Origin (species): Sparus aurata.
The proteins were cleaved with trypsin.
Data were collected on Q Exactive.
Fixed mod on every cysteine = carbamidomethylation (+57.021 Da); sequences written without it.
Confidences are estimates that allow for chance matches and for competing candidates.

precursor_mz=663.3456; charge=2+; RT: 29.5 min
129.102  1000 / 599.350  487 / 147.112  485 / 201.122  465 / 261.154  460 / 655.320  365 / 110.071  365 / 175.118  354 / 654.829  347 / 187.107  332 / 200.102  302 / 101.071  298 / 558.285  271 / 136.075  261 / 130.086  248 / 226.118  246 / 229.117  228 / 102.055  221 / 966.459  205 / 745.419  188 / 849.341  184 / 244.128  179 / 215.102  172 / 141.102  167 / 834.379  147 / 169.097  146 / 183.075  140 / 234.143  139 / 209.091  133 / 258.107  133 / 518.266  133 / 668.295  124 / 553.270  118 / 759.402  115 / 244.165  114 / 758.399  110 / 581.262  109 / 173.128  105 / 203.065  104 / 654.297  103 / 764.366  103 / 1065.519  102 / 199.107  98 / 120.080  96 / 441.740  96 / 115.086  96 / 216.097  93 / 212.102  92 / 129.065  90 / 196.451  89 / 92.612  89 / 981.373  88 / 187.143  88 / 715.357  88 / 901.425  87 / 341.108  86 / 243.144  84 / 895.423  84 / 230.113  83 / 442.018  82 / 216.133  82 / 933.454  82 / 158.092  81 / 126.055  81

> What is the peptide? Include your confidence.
{"DITNHSLNAVNK": "high"}

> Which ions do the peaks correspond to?
imm H 110.07, y1-H2O+ 129.10, y1-NH3+ 130.09, y1+ 147.11, a2+ 201.12, b2+ 229.12, y2-H2O+ 243.14, y2-NH3+ 244.13, y2+ 261.15, y8++ 441.74, a5+ 553.27, b5+ 581.26, precursor-NH3++ 654.83, b6+ 668.30, y7+ 745.42, b8+ 895.42, b9+ 966.46, b10+ 1065.52

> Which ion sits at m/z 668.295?
The peak at m/z 668.295 belongs to b6+, i.e. the first 6 residues (DITNHS), charge 1+.

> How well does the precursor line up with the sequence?
With a calculated m/z of 663.3440, the error comes to +2.4 ppm.

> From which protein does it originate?
Thymidylate kinase (DTYMK, A0A671VTC9), residues 190 to 201.